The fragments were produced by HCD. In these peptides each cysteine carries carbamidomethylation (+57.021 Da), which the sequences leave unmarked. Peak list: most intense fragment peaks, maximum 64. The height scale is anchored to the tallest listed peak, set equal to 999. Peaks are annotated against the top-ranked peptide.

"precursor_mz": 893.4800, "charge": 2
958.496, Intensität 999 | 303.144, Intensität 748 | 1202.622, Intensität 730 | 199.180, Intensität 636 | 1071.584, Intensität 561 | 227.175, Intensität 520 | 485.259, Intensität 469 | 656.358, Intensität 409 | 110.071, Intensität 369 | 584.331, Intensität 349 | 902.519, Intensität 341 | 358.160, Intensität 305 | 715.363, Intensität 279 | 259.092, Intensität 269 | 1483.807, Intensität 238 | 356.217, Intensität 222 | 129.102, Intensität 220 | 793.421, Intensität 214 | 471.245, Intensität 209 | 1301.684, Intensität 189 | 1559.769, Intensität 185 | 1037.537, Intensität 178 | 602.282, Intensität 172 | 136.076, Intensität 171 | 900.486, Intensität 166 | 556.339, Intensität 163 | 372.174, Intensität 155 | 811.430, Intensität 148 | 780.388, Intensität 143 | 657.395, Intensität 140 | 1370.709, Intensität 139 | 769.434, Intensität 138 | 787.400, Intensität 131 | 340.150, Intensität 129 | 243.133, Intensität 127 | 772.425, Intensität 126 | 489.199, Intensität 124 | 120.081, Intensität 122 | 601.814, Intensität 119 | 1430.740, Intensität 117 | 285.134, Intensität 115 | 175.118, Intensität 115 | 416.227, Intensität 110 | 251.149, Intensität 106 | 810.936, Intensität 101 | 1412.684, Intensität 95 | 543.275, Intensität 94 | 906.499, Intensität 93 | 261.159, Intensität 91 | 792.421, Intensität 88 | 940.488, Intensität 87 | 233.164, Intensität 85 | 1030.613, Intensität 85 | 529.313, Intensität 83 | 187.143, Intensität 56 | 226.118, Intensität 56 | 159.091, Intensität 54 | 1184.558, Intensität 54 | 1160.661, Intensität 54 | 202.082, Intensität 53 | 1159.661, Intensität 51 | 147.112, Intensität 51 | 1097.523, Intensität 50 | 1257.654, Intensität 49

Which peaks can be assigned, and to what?
958.496 -> y8; 303.144 -> y2; 1202.622 -> y10; 199.180 -> a2; 1071.584 -> y9; 227.175 -> b2; 485.259 -> b4; 110.071 -> imm H; 584.331 -> b5; 358.160 -> internal EEV; 715.363 -> b6; 259.092 -> internal EE; 1483.807 -> b13; 356.217 -> b3; 471.245 -> y8-17^2+; 1301.684 -> y11; 1559.769 -> y13; 372.174 -> internal IEE; 780.388 -> y13^2+; 657.395 -> y5; 1370.709 -> b12; 340.150 -> internal EEV-18; 243.133 -> internal IE; 772.425 -> y6; 489.199 -> internal EEVM; 120.081 -> imm F; 601.814 -> y10^2+; 1430.740 -> y12; 285.134 -> y2-18; 416.227 -> y3; 251.149 -> internal IH; 810.936 -> b14^2+; 940.488 -> y8-18; 529.313 -> y4; 1257.654 -> b11

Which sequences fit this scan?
{"LIEEVMIGEDKLIHF": "fairly high, 90%"}

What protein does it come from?
T-complex protein 1 subunit beta (CCT2, P78371), residues 348 to 362.

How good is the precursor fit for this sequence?
Expected m/z 893.4764; deviation +4.0 ppm.